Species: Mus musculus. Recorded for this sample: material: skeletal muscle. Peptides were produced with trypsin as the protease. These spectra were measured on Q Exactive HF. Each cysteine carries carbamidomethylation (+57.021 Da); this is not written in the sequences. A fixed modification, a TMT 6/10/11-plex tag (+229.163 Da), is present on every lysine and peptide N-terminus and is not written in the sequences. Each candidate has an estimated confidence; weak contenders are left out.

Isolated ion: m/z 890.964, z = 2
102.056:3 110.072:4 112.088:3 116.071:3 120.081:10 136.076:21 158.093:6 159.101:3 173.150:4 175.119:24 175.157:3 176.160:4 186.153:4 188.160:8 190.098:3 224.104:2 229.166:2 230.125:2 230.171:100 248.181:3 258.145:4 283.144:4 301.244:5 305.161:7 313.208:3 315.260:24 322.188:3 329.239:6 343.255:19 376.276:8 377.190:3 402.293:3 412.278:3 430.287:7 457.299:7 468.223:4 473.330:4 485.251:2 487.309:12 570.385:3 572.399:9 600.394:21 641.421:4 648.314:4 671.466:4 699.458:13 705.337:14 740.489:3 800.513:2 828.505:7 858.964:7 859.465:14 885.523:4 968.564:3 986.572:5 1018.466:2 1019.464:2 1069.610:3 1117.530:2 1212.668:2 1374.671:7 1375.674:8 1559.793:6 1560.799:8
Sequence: ISGLVEGTM[+15.9949]YYFR
Estimated confidence: confident
Alternative assignments: none
Mods: oxidation on M9
Chemical formula: C79[13C]4H126N17[15N]O23S
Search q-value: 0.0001
From protein: Titin (Ttn, A2ASS6)
Precursor neutral mass: 1779.913 Da
Assigned peaks: [(175.119, "y1"), (322.188, "y2"), (485.251, "y3"), (648.314, "y4"), (343.255, "b1"), (430.287, "b2"), (487.309, "b3"), (600.394, "b4"), (699.458, "b5"), (828.505, "b6"), (885.523, "b7"), (986.572, "b8"), (158.093, "y1-NH3"), (305.161, "y2-NH3"), (468.223, "y3-NH3"), (1018.466, "y8-CH4SO"), (1117.530, "y9-CH4SO"), (1374.671, "y12-CH4SO"), (412.278, "b2-H2O"), (968.564, "b8-H2O"), (1069.610, "b9-CH4SO"), (315.260, "a1"), (402.293, "a2"), (572.399, "a4"), (671.466, "a5"), (800.513, "a6"), (858.964, "prec-CH4SO++"), (258.145, "int SGL"), (102.056, "imm. E"), (112.088, "imm. R-NH3"), (120.081, "imm. F"), (136.076, "imm. Y"), (230.171, "whole tag"), (859.465, "prec-CH4SO++ iso1"), (1019.464, "y8-CH4SO iso1"), (1375.674, "y12-CH4SO iso1")]